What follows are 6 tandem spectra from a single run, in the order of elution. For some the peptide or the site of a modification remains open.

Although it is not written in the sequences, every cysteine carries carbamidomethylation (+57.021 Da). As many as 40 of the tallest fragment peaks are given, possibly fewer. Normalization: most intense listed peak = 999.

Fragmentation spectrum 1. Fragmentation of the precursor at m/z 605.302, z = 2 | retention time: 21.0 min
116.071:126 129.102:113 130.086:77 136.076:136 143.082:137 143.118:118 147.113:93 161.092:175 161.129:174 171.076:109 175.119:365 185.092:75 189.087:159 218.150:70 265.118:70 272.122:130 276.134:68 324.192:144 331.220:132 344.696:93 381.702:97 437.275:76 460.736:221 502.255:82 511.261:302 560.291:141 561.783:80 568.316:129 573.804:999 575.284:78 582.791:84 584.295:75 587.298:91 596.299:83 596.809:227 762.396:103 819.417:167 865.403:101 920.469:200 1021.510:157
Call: unidentified

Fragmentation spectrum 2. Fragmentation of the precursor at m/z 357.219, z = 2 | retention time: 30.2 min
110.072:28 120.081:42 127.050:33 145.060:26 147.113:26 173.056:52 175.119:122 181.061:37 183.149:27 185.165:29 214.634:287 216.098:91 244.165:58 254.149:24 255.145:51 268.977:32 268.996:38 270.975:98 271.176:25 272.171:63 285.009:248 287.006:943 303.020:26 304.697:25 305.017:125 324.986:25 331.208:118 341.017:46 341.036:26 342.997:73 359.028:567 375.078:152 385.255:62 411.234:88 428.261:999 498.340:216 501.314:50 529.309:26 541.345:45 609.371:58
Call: unknown

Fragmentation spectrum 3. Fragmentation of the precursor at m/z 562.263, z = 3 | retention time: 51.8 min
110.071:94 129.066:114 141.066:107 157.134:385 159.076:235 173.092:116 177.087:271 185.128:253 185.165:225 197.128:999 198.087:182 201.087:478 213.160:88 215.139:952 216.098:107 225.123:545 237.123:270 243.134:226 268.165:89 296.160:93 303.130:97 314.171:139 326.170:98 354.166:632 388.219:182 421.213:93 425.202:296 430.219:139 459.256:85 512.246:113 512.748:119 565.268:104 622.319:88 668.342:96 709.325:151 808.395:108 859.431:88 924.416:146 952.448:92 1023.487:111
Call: NWDQYNK(gg)YAPSGK
Reliability: 75%
Alternative assignments: nothing close
Identified fragments:
388.219 → y4
459.256 → y5
622.319 → y6

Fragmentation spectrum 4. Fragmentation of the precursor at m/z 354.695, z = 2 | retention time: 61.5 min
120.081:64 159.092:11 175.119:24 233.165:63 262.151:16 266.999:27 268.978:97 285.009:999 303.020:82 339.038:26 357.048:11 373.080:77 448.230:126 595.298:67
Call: unidentified

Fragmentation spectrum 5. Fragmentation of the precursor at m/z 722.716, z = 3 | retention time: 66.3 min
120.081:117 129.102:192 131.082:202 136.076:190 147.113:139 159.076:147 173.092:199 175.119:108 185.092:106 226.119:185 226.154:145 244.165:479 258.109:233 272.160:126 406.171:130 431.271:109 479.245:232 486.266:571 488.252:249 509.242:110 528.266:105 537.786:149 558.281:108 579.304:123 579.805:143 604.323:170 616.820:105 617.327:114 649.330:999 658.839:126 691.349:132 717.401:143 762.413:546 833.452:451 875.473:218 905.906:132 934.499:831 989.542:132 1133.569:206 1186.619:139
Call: no confident match

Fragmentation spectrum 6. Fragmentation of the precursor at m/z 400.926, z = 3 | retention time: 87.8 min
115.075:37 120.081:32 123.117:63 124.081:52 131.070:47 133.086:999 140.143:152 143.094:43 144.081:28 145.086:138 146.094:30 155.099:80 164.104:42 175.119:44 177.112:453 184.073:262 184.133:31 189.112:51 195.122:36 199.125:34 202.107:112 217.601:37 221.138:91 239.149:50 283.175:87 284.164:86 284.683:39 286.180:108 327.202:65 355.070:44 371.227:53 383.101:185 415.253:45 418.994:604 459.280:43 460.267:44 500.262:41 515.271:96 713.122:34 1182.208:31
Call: no reliable match

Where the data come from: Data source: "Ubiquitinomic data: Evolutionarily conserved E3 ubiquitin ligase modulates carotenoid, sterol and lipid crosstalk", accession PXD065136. The sample material stems from Phaffia rhodozyma. Sample details: strain: CBS 6938; genotype: wild type; material: cells; time: 12 h culture; extract: K-ε-GG ubiquitin remnant peptide enrichment. Digestion enzyme: trypsin. Instrument used: Q Exactive HF-X. Fragmentation used: HCD.